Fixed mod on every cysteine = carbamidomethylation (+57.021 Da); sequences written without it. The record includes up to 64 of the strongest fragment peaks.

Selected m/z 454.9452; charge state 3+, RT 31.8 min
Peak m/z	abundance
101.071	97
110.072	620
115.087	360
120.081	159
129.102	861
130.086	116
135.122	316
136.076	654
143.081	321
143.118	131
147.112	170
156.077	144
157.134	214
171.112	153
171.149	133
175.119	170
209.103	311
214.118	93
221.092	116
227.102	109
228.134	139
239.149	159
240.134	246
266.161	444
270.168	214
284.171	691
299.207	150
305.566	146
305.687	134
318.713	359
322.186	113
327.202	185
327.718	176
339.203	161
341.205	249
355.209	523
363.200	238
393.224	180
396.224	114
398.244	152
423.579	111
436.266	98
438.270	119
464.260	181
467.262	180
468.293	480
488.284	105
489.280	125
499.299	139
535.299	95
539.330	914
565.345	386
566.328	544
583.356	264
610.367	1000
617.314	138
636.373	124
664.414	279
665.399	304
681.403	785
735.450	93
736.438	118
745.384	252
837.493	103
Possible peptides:
1. QKVVAGVAAALAHK (99%)
Molecular formula: C61H107N19O16 | Calculated monoisotopic mass: 1361.8143 Da | Share of listed intensity explained: 72% | Backbone bonds with an ion: 9 of 13 | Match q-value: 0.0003 | Precursor neutral mass: 1361.814 Da | Residues whose order the peaks leave open: Q1-A5
Interpreted peaks:
mz,ion
610.367,y6
539.330,y5
129.102,y1-H2O
681.403,y7
284.171,y2
110.072,imm(H)
566.328,b6-NH3
355.209,y3
468.293,y4
266.161,y2-H2O
565.345,b6-H2O
115.087,internal AA-CO
143.081,internal AA
209.103,internal AH
665.399,b7-NH3
664.414,b7-H2O
583.356,b6
341.205,y7++
240.134,b2-NH3
270.168,y5++
327.202,internal VVAG
393.224,internal ALAH
147.112,y1
339.203,b3-NH3
239.149,b2-H2O
120.081,b2-H2O++
171.112,internal VA
228.134,internal VAG
305.687,y6++
143.118,internal VA-CO
438.270,b4-NH3
736.438,b8-NH3
130.086,y1-NH3
322.186,internal LAH
837.493,y9
101.071,a1
214.118,internal AAA
735.450,b8-H2O

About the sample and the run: The sample was prepared from Mus musculus. Conditions of this sample: treatment: pulsed SILAC heavy lysine diet. The protein sample was treated with trypsin for digestion. The fragments were produced by HCD.